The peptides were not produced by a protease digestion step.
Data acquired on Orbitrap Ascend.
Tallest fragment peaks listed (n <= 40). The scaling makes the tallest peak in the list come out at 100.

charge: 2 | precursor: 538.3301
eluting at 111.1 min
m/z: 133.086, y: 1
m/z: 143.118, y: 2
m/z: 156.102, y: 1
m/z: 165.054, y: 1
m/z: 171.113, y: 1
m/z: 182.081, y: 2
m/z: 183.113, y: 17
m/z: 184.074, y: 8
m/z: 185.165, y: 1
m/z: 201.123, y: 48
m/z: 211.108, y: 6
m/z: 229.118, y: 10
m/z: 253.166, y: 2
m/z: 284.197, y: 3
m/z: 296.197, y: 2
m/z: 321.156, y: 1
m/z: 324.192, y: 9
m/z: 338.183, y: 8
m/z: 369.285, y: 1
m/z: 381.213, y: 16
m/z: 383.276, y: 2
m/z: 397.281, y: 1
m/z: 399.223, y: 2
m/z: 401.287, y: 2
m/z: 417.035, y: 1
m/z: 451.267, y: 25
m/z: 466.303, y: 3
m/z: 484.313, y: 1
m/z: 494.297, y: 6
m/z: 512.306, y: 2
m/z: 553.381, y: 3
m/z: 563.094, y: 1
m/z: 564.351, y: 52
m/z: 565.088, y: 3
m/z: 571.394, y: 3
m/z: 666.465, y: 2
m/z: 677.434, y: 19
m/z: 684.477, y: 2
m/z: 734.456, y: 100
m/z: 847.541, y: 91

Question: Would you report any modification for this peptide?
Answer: None.

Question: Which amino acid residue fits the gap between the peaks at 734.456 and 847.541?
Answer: The gap is 113.085, which matches leucine or isoleucine (L/I), residue mass 113.084.

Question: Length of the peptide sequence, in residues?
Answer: 9 residues long.

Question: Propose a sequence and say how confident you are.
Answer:
1. EVLGLILRY: 0.99

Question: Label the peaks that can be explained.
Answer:
ion	m/z
int(LG-CO)	143.118
int(LG)	171.113
y1	182.081
a2	201.123
b2-H2O	211.108
b2	229.118
int(LGL)	284.197
y2-NH3	321.156
b3-H2O	324.192
y2	338.183
b4-H2O	381.213
int(ILR)	383.276
int(LGLI)	397.281
b4	399.223
y3	451.267
a5	484.313
b5-H2O	494.297
b5	512.306
y4	564.351
y5	677.434
y6	734.456
y7	847.541

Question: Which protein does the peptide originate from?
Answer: DNA-dependent protein kinase catalytic subunit (PRKDC, P78527), residues 2321 to 2329.

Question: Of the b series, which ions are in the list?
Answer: b2, b4 and b5.

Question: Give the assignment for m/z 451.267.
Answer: You are looking at y3 at m/z 451.267, which corresponds to the last 3 residues (LRY), charge 1+.